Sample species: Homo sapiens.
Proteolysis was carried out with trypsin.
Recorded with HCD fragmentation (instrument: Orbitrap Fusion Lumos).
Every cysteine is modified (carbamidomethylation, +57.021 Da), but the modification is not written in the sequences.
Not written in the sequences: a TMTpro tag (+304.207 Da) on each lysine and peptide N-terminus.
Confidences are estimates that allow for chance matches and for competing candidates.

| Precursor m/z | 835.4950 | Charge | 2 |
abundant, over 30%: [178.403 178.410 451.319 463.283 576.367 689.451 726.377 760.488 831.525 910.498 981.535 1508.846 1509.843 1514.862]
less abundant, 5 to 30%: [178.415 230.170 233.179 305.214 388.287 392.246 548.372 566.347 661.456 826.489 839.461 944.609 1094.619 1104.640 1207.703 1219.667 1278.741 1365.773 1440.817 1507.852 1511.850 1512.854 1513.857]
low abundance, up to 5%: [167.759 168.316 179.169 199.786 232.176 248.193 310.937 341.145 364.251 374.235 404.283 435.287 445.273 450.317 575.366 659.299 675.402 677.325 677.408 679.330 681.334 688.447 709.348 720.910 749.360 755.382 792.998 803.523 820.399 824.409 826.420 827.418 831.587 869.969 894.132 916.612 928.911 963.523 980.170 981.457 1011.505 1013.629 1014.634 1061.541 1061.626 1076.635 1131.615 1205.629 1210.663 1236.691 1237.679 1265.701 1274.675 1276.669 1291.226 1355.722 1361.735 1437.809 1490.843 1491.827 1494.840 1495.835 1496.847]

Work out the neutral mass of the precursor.
The m/z less the proton mass (1.00728), all multiplied by 2, is 1668.975 Da.

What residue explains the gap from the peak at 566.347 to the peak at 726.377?
A residue mass of 160.031, that of cysteine (C) with carbamidomethylation, matches the observed gap of 160.030.

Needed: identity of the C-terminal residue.
K = lysine.

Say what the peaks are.
| m/z | ion |
|---|---|
| 451.319 | y1 +K |
| 566.347 | y2 +D |
| 726.377 | y3 +C |
| 839.461 | y4 +L |
| 910.498 | y5 +A |
| 981.535 | y6 +A |
| 1094.619 | y7 +I |
| 1207.703 | y8 +L |
| 1278.741 | y9 +A |
| 392.246 | b1 +S |
| 463.283 | b2 +A |
| 576.367 | b3 +L |
| 689.451 | b4 +I |
| 760.488 | b5 +A |
| 831.525 | b6 +A |
| 944.609 | b7 +L |
| 1104.640 | b8 +C |
| 1219.667 | b9 +D |
| 709.348 | y3-NH3 |
| 963.523 | y6-H2O |
| 445.273 | b2-H2O |
| 364.251 | a1 |
| 435.287 | a2 |
| 548.372 | a3 |
| 661.456 | a4 |
| 916.612 | a7 |
| 826.489 | p-H2O++ |
| 305.214 | cleaved tag |

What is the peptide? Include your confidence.
SALIAALCDK, 0.99